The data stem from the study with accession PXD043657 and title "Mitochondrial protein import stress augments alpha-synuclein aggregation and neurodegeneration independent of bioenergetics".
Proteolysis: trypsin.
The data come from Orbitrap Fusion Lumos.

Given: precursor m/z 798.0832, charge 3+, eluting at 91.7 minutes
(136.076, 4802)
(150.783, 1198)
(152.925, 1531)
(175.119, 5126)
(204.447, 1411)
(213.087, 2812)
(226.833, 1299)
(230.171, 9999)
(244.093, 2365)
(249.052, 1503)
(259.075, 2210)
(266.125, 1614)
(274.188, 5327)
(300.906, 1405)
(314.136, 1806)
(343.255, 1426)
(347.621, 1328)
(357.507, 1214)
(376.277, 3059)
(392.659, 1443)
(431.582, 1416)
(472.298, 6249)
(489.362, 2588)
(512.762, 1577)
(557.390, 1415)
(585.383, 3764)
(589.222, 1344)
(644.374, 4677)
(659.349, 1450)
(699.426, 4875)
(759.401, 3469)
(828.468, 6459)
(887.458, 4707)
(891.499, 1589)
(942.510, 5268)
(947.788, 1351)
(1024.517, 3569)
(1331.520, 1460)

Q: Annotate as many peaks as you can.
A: 175.119 = y1 +R, 274.188 = y2 +V, 644.374 = y5 +IQE, 759.401 = y6 +D, 887.458 = y7 +Q, 1024.517 = y8 +H, 512.762 = y8(2+), 343.255 = b1 +(+229.16)-L, 472.298 = b2 +E, 585.383 = b3 +L, 699.426 = b4 +N, 828.468 = b5 +E, 942.510 = b6 +N, 557.390 = a3, 213.087 = PD internal, 244.093 = NE internal, 266.125 = HQ internal, 314.136 = PDT internal, 230.171 = tag ion

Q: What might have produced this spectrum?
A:
- (+229.16)-LELNENPDTLHQDIQEVR, 99%

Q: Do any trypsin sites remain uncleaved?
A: None.

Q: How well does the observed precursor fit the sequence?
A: m/z calculated: 798.0817. Resulting error: +1.9 ppm.

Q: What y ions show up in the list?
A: y1, y2, y5, y6, y7 and y8.

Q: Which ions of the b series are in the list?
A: b1, b2, b3, b4, b5 and b6.